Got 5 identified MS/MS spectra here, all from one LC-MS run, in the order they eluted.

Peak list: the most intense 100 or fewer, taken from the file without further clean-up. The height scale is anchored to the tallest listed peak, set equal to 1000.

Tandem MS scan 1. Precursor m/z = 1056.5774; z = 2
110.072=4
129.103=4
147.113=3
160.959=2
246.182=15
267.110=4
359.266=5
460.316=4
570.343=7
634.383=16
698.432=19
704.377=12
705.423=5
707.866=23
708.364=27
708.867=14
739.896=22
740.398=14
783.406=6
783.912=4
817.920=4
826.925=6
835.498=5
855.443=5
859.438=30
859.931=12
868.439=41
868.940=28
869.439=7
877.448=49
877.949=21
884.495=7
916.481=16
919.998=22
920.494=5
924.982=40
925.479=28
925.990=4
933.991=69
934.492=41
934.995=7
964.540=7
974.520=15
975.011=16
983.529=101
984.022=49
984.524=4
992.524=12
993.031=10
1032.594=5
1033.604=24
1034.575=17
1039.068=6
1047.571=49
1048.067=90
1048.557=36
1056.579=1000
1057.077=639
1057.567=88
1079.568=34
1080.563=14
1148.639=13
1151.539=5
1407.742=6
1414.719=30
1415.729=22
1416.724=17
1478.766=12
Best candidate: [Carbamyl]-LDGKLKHEDTNLASSTIVK
Estimated probability: 0.99
Competing matches: n/a
Peak identities:
147.113 → y1
246.182 → y2
359.266 → y3
460.316 → y4
634.383 → y6
705.423 → y7
1033.604 → y10
1148.639 → y11
1414.719 → y13
707.866 → y13^2+
698.432 → b6
835.498 → b7
964.540 → b8
1079.568 → b9
1407.742 → b12
704.377 → b12^2+
1478.766 → b13
739.896 → b13^2+
783.406 → b14^2+
826.925 → b15^2+
877.448 → b16^2+
933.991 → b17^2+
983.529 → b18^2+
817.920 → b15-H2O^2+
868.439 → b16-H2O^2+
924.982 → b17-H2O^2+
974.520 → b18-H2O^2+
129.103 → a1
1047.571 → precursor-H2O^2+
1048.067 → precursor-NH3^2+
1056.579 → precursor^2+
267.110 → int HE
110.072 → imm. H
708.364 → y13^2+ M+1
708.867 → y13^2+ M+2
740.398 → b13^2+ M+1
783.912 → b14^2+ M+1
868.940 → b16-H2O^2+ M+1
869.439 → b16-H2O^2+ M+2
877.949 → b16^2+ M+1
925.479 → b17-H2O^2+ M+1
934.492 → b17^2+ M+1
934.995 → b17^2+ M+2
984.022 → b18^2+ M+1
984.524 → b18^2+ M+2
1057.077 → precursor^2+ M+1
1080.563 → b9 M+1
1415.729 → y13 M+1
1416.724 → y13 M+2

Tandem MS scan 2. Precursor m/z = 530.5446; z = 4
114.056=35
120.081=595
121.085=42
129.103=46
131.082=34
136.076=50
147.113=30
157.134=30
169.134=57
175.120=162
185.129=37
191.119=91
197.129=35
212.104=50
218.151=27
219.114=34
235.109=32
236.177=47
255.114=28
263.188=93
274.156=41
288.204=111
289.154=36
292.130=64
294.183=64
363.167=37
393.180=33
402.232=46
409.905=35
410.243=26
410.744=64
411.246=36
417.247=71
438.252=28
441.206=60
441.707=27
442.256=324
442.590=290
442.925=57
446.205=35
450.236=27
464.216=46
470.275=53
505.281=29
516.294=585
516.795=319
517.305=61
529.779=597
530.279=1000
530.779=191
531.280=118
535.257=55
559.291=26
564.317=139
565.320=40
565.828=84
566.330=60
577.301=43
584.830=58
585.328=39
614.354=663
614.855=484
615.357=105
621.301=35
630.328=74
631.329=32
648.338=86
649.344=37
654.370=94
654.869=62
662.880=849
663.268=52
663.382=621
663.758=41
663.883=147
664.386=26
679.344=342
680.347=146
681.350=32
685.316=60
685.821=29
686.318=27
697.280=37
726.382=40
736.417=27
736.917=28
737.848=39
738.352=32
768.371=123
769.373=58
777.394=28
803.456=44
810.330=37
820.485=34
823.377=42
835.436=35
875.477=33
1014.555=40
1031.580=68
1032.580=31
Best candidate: IATYQAFPPVPNPPRPPTR
Estimated probability: 0.99
Competing matches: n/a
Peak identities:
175.120 → y1
470.275 → y4
820.485 → y7
410.744 → y7^2+
1031.580 → y9
516.294 → y9^2+
565.828 → y10^2+
614.354 → y11^2+
409.905 → y11^3+
662.880 → y12^2+
442.256 → y12^3+
736.417 → y13^2+
185.129 → b2
577.301 → b5
648.338 → b6
803.456 → y7-NH3
402.232 → y7-NH3^2+
1014.555 → y9-NH3
654.370 → y12-NH3^2+
559.291 → b5-H2O
630.328 → b6-H2O
777.394 → b7-H2O
157.134 → a2
169.134 → int PV-CO
191.119 → int AF-CO
197.129 → int PV
212.104 → int PN
219.114 → int AF
292.130 → int YQ
294.183 → int PPV
363.167 → int YQA
393.180 → int TYQ
464.216 → int ATYQ
505.281 → int PPVPN
120.081 → imm. F
136.076 → imm. Y
121.085 → imm. F M+1
410.243 → y11^3+ M+1
411.246 → y7^2+ M+1
442.590 → y12^3+ M+1
442.925 → y12^3+ M+2
516.795 → y9^2+ M+1
566.330 → y10^2+ M+1
614.855 → y11^2+ M+1
615.357 → y11^2+ M+2
631.329 → b6-H2O M+1
649.344 → b6 M+1
654.869 → y12-NH3^2+ M+1
663.382 → y12^2+ M+1
663.883 → y12^2+ M+2
664.386 → y12^2+ M+3
736.917 → y13^2+ M+1
1032.580 → y9 M+1

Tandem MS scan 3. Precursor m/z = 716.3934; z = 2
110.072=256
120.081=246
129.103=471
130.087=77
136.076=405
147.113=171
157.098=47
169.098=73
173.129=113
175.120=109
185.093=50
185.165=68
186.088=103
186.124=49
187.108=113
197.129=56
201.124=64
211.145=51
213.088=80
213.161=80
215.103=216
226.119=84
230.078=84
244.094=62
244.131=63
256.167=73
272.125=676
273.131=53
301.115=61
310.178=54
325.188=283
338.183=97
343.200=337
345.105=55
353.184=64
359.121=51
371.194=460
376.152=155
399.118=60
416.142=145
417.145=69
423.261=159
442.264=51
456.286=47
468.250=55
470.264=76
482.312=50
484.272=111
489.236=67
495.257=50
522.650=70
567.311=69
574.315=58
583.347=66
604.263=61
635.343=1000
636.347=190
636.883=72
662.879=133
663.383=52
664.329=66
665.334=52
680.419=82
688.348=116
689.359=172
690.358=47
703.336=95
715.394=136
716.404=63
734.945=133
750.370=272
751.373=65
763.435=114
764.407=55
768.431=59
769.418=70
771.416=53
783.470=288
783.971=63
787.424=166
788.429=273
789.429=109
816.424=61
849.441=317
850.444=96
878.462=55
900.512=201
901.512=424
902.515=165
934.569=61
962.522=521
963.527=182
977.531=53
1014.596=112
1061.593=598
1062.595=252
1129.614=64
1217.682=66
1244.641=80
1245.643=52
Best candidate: VDGVVLVDPDYLK
Estimated probability: 0.99
Competing matches: n/a
Peak identities:
147.113 → y1
423.261 → y3
635.343 → y5
750.370 → y6
849.441 → y7
962.522 → y8
1061.593 → y9
1217.682 → y11
215.103 → b2
272.125 → b3
371.194 → b4
470.264 → b5
583.347 → b6
129.103 → y1-H2O
130.087 → y1-NH3
353.184 → b4-H2O
187.108 → a2
244.131 → a3
343.200 → a4
157.098 → int GV
185.093 → int DP-CO
185.165 → int VL-CO
213.088 → int DP
213.161 → int VL
256.167 → int GVV
376.152 → int PDY
489.236 → int PDYL
136.076 → imm. Y
273.131 → b3 M+1
636.347 → y5 M+1
751.373 → y6 M+1
850.444 → y7 M+1
963.527 → y8 M+1
1062.595 → y9 M+1

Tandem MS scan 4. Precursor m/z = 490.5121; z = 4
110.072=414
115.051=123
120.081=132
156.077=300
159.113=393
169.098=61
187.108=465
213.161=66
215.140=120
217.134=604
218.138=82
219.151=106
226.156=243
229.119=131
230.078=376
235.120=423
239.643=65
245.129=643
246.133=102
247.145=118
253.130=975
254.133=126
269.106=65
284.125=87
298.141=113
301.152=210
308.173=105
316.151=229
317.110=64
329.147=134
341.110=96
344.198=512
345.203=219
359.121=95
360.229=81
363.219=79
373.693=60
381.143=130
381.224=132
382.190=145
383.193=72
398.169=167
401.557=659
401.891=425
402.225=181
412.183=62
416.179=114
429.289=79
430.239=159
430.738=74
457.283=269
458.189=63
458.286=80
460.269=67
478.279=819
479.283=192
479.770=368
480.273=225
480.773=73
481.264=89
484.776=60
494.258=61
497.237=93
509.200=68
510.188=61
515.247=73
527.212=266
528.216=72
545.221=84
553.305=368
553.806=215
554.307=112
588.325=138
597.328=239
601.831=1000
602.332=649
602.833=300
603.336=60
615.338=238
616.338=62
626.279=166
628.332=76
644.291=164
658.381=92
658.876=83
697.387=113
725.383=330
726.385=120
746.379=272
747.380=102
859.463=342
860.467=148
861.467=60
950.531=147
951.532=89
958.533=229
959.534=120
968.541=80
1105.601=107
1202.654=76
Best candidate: GGDVSVELPFVLMHPKPH
Estimated probability: 0.99
Competing matches: n/a
Peak identities:
156.077 → y1
253.130 → y2
381.224 → y3
478.279 → y4
239.643 → y4^2+
615.338 → y5
308.173 → y5^2+
746.379 → y6
373.693 → y6^2+
859.463 → y7
430.239 → y7^2+
958.533 → y8
479.770 → y8^2+
1105.601 → y9
553.305 → y9^2+
1202.654 → y10
601.831 → y10^2+
401.557 → y10^3+
115.051 → b2
230.078 → b3
329.147 → b4
416.179 → b5
515.247 → b6
644.291 → b7
235.120 → y2-H2O
460.269 → y4-H2O
398.169 → b5-H2O
497.237 → b6-H2O
626.279 → b7-H2O
301.152 → a4
159.113 → int VS-CO
169.098 → int VS-H2O
187.108 → int VS
213.161 → int VL
217.134 → int PF-CO
219.151 → int FV-CO
226.156 → int PK
229.119 → int VE
245.129 → int PF
247.145 → int FV
269.106 → int MH
298.141 → int SVE-H2O
316.151 → int SVE
344.198 → int PFV
360.229 → int FVL
382.190 → int LMH
457.283 → int LPFV
481.264 → int VLMH
494.258 → int MHPK
588.325 → int PFVLM
725.383 → int PFVLMH
110.072 → imm. H
120.081 → imm. F
218.138 → int PF-CO M+1
246.133 → int PF M+1
254.133 → y2 M+1
345.203 → int PFV M+1
383.193 → int LMH M+1
401.891 → y10^3+ M+1
402.225 → y10^3+ M+2
430.738 → y7^2+ M+1
458.286 → int LPFV M+1
479.283 → y4 M+1
480.273 → y8^2+ M+1
480.773 → y8^2+ M+2
553.806 → y9^2+ M+1
554.307 → y9^2+ M+2
602.332 → y10^2+ M+1
602.833 → y10^2+ M+2
603.336 → y10^2+ M+3
616.338 → y5 M+1
726.385 → int PFVLMH M+1
747.380 → y6 M+1
860.467 → y7 M+1
861.467 → y7 M+2
959.534 → y8 M+1

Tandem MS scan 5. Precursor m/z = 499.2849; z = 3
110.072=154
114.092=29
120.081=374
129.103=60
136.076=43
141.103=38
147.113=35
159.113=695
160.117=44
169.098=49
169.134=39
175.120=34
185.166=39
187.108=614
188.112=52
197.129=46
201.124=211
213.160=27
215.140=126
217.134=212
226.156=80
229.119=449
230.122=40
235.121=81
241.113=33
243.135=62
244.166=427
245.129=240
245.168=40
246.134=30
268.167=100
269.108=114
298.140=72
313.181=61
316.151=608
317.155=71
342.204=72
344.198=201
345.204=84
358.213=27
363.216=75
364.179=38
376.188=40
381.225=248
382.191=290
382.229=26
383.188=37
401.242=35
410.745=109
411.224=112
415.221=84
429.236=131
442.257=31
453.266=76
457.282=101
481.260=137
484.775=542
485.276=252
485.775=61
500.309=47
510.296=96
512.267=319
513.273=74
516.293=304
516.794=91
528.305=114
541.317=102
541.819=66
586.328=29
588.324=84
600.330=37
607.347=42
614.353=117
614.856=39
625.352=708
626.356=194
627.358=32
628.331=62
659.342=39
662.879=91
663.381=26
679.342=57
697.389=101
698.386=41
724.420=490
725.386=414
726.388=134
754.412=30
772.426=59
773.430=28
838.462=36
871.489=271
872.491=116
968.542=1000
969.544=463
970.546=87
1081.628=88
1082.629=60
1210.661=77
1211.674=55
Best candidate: VSVELPFVLMHPK
Estimated probability: 0.99
Competing matches: n/a
Peak identities:
147.113 → y1
244.166 → y2
381.225 → y3
512.267 → y4
313.181 → y5^2+
724.420 → y6
968.542 → y8
484.775 → y8^2+
1081.628 → y9
541.317 → y9^2+
1210.661 → y10
187.108 → b2
415.221 → b4
528.305 → b5
625.352 → b6
772.426 → b7
871.489 → b8
129.103 → y1-H2O
226.156 → y2-H2O
363.216 → y3-H2O
169.098 → b2-H2O
268.167 → b3-H2O
510.296 → b5-H2O
607.347 → b6-H2O
754.412 → b7-H2O
159.113 → a2
500.309 → a5
185.166 → int VL-CO
201.124 → int VE-CO
213.160 → int VL
215.140 → int EL-CO
217.134 → int PF-CO
229.119 → int VE
235.121 → int HP
241.113 → int MH-CO
243.135 → int EL
245.129 → int PF
269.108 → int MH
298.140 → int SVE-H2O
316.151 → int SVE
342.204 → int VEL
344.198 → int PFV
358.213 → int LPF
382.191 → int LMH
429.236 → int SVEL
457.282 → int LPFV
481.260 → int VLMH
588.324 → int PFVLM
725.386 → int PFVLMH
110.072 → imm. H
120.081 → imm. F
160.117 → a2 M+1
188.112 → b2 M+1
230.122 → int VE M+1
245.168 → y2 M+1
246.134 → int PF M+1
317.155 → int SVE M+1
345.204 → int PFV M+1
382.229 → y3 M+1
485.276 → y8^2+ M+1
485.775 → y8^2+ M+2
513.273 → y4 M+1
541.819 → y9^2+ M+1
626.356 → b6 M+1
627.358 → b6 M+2
726.388 → int PFVLMH M+1
773.430 → b7 M+1
872.491 → b8 M+1
969.544 → y8 M+1
970.546 → y8 M+2
1082.629 → y9 M+1
1211.674 → y10 M+1

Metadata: Sample organism: Homo sapiens. Method used for fragmentation: HCD.